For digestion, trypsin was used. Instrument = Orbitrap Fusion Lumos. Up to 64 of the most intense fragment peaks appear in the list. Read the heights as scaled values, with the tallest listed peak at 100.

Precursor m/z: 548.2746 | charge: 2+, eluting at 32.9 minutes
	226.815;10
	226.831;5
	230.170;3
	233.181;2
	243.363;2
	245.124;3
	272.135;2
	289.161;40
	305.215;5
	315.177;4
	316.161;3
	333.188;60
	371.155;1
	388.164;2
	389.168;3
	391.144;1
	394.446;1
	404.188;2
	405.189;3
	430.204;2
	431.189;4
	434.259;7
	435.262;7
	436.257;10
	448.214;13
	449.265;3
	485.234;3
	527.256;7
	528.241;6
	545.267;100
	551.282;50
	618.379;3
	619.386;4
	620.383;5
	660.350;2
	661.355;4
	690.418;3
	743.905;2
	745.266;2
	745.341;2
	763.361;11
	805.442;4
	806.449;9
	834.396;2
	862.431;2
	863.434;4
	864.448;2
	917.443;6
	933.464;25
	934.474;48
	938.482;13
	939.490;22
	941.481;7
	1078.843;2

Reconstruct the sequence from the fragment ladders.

Precursor (2+) at m/z 548.2746: neutral mass 1094.535 Da.

For the y series, read from the C-terminus and start from water plus a proton (19.018):
y 333.188: +314.170 = a gap (residues unknown)
y 448.214: +115.026 = a mass that would fit D
y 545.267: +97.053 = P
What is left from the last y ion to MH+: 550.27 = maybe D + M, after taking off the terminal +304.21; order not shown

b series, N-terminal end first, starting from the mass of a proton (1.007):
b1 436.257: +435.250 = M with the terminal +304.21
b2 551.282: +115.025 = D
b4 763.361: +212.079 = maybe D + P; order not shown
b5 834.396: +71.035 = A
Step from the last b ion to MH+ less water: 243.14 = maybe R + S; order not shown

These singly charged ions give only part of the sequence: [+304.2071]-MDP{115.026}A{243.14}.

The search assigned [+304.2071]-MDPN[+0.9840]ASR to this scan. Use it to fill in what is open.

The gap of 115.026 is N[+0.9840], calculated 115.027.
The gap of 243.14 is SR, calculated 243.133.
The whole peptide comes to 1094.535 Da, against 1094.535 measured.

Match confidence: very strong, 99%
Annotation: 545.267 y5; 333.188 y3; 551.282 b2; 448.214 y4; 763.361 b4; 436.257 b1; 527.256 y5-18; 528.241 y5-17; 305.215 tag ion; 315.177 y3-18; 431.189 y4-17; 245.124 y2-17; 316.161 y3-17; 430.204 y4-18; 834.396 b5; 371.155 PN[+0.9840]AS internal